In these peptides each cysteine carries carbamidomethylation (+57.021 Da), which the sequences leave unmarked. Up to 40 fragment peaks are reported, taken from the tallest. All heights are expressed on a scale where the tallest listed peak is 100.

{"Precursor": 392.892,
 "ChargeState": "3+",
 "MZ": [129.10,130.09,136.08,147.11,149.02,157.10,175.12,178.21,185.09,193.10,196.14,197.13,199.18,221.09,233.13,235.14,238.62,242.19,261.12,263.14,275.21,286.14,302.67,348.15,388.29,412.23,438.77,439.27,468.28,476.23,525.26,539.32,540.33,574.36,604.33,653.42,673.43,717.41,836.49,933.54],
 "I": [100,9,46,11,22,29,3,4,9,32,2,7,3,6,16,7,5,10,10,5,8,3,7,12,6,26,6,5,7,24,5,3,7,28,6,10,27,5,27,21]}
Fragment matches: y1 +K 147.11, y2 +K 275.21, y3 +L 388.29, y5 +GE 574.36, y6 +V 673.43, y7 +Y 836.49, y8 +P 933.54, b2 +GV 157.10, y1-NH3 130.09, a2 129.10, internal-SP 185.09, internal-PY-CO 233.13, internal-YV-CO 235.14, internal-LK 242.19, internal-PY 261.12, internal-YV 263.14, internal-VGE 286.14, internal-SPY 348.15, imm Y 136.08
Best candidate: GVSPYVGELKK
Conf.: 99%
Runners-up: none
Mods: none; Monoisotopic mass: 1175.6550 Da; Measured neutral mass: 1175.654 Da

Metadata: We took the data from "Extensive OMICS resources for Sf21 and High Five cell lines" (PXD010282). Species listed for the study: Spodoptera frugiperda and Trichoplusia ni. Conditions of this sample: strain: High Five; material: cells; extract: tryptic peptides, high pH reversed-phase prefractionated; method: MaxQuant Andromeda peak list, HCD FTMS. Cleaved with trypsin. Note that fragments of known charge are reported as if singly charged.